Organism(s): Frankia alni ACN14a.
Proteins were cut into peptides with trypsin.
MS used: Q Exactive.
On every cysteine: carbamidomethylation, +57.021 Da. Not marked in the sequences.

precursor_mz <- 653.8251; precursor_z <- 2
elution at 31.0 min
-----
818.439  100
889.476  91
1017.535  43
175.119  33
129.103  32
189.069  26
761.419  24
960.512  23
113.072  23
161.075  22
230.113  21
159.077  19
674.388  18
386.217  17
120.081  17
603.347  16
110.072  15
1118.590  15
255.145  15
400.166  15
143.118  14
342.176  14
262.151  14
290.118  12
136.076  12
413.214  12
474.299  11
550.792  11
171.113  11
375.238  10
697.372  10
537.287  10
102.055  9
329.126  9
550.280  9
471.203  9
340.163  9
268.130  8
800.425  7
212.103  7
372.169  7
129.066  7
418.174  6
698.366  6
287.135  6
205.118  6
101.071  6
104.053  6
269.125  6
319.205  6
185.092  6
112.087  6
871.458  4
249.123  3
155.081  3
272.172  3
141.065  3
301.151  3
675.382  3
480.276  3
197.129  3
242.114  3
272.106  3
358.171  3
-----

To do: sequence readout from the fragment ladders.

With a charge of 2+, the precursor at m/z 653.8251 amounts to 1305.636 Da as a neutral molecule.

y series (read from the C-terminus; start 19.018, water plus a proton):
y1 175.119: +156.101 = R
y2 262.151: +87.032 = S
y3 375.238: +113.087 = L/I
y5 603.347: +228.109 = possibly D + L/I, or E + V, or M + P
y6 674.388: +71.041 = A
y7 761.419: +87.031 = S
y8 818.439: +57.020 = G
y9 889.476: +71.037 = A
y10 960.512: +71.036 = A
y11 1017.535: +57.023 = G
y12 1118.590: +101.055 = T
Step from the final y ion to the whole peptide (MH+): 188.05 = possibly G + M

b ladder, read from the N-terminal end, beginning with a proton (1.007):
b2 189.069: +188.062 = possibly G + M, or S + T
b3 290.118: +101.049 = T
b(n) 418.174: +128.056 = possibly Q, or A + G

The steps fix <188.062>TGAAGSA<228.109>LSR, where a mass stands for residues that they leave open. Mass does not tell L from I, so L stands for either.

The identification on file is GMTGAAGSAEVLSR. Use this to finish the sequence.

188.062: GM, 188.062 by calculation
228.109: EV, 228.111 by calculation
Its calculated mass is 1305.635 Da, and the precursor gives 1305.636.

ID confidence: 99%
Interpreted peaks:
internal GA-CO: 101.071
immonium E: 102.055
immonium M: 104.053
immonium R-NH3: 112.087
internal GA: 129.066
internal TG-H2O: 141.065
internal TG: 159.077
a2: 161.075
y1: 175.119
b2: 189.069
internal TGA-H2O: 212.103
internal TGA: 230.113
y2: 262.151
b3-H2O: 272.106
internal AAGS: 287.135
b3: 290.118
internal TGAA: 301.151
b4-H2O: 329.126
y3: 375.238
b5-H2O: 400.166
b5: 418.174
b6-H2O: 471.203
y12-H2O++: 550.792
y5: 603.347
y6: 674.388
y7: 761.419
y8-H2O: 800.425
y8: 818.439
y9-H2O: 871.458
y9: 889.476
y10: 960.512
y11: 1017.535
y12: 1118.590